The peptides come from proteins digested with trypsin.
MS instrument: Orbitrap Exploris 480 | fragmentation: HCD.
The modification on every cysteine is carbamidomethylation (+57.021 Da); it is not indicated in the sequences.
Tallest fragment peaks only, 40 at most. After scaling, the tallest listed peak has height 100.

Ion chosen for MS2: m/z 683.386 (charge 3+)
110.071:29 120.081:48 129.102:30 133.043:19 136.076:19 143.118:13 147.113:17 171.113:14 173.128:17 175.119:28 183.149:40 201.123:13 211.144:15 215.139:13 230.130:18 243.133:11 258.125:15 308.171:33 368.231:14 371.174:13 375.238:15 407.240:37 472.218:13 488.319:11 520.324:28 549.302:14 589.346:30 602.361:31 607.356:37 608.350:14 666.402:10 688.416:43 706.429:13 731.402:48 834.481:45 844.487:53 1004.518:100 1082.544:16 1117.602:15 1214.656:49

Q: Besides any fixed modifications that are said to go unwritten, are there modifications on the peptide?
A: No.

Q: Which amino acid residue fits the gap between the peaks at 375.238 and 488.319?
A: The spacing of 113.081 matches leucine or isoleucine (L/I), whose residue mass is 113.084.

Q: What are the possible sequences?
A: {"AVHVLSVQPLCLENLSLR": 0.90}

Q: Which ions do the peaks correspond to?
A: 175.119 [y1] | 375.238 [y3] | 488.319 [y4] | 602.361 [y5] | 731.402 [y6] | 844.487 [y7] | 1004.518 [y8] | 1117.602 [y9] | 1214.656 [y10] | 171.113 [b2] | 308.171 [b3] | 407.240 [b4] | 520.324 [b5] | 607.356 [b6] | 706.429 [b7] | 834.481 [b8] | 589.346 [b6-H2O] | 688.416 [b7-H2O] | 143.118 [a2] | 173.128 [internal-LS-CO] | 183.149 [internal-PL-CO] | 201.123 [internal-LS] | 211.144 [internal-PL] | 215.139 [internal-LE-CO] | 243.133 [internal-LE] | 371.174 [internal-PLC] | 110.071 [Imm-H] | 133.043 [Imm-C(cam)]